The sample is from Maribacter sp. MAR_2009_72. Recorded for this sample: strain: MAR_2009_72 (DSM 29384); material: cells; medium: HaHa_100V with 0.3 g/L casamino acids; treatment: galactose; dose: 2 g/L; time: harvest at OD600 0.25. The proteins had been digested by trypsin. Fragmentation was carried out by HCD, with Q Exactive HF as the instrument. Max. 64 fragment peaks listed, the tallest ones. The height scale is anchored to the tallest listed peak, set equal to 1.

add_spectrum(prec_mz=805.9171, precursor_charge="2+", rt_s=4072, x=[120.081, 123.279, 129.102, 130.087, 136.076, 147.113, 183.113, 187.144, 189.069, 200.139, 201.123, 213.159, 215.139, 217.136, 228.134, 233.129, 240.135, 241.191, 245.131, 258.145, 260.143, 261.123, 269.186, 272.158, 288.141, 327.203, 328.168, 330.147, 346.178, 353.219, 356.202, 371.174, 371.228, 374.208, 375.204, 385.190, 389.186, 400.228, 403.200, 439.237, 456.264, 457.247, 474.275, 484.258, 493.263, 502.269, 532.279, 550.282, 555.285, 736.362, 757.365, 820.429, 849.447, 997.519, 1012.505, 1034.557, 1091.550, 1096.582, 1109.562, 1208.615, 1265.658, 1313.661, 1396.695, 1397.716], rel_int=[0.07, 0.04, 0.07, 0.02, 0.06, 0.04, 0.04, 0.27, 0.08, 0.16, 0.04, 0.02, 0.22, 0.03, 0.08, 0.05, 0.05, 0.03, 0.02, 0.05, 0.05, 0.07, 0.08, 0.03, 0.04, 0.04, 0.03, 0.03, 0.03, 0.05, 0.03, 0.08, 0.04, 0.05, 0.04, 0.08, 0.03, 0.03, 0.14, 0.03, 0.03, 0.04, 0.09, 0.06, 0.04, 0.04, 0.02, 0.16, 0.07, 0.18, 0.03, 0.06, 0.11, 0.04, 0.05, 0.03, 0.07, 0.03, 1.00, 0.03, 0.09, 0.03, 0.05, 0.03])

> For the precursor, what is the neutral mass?
Evaluating 2 × (m/z − 1.00728) gives 1609.820 Da.

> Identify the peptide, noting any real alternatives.
TLMGVPYLWGGTSTK (prob. 99%)

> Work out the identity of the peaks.
1109.562 (y10) | 187.144 (a2) | 215.139 (b2) | 736.362 (y7) | 550.282 (y6) | 403.200 (b4) | 849.447 (y8) | 1265.658 (y12) | 474.275 (a5) | 385.190 (b4-H2O) | 189.069 (int MG) | 1091.550 (y10-H2O) | 129.102 (y1-H2O) | 555.285 (y10++) | 261.123 (int PY) | 484.258 (b5-H2O) | 136.076 (Imm-Y) | 374.208 (int PYL) | 1012.505 (y9) | 1396.695 (y13) | 233.129 (int PY-CO) | 502.269 (b5) | 493.263 (y5) | 375.204 (a4) | 147.113 (y1) | 217.136 (int LM-CO) | 328.168 (b3-H2O) | 346.178 (b3) | 245.131 (int LM) | 130.087 (y1-NH3)

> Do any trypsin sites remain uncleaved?
No missed sites.

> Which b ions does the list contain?
b2, b3, b4 and b5.

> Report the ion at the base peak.
The peak at m/z 1109.562 belongs to y10, i.e. the last 10 residues (PYLWGGTSTK), charge 1+.

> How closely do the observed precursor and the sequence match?
From the calculated m/z, 805.9160, an error of +1.4 ppm follows.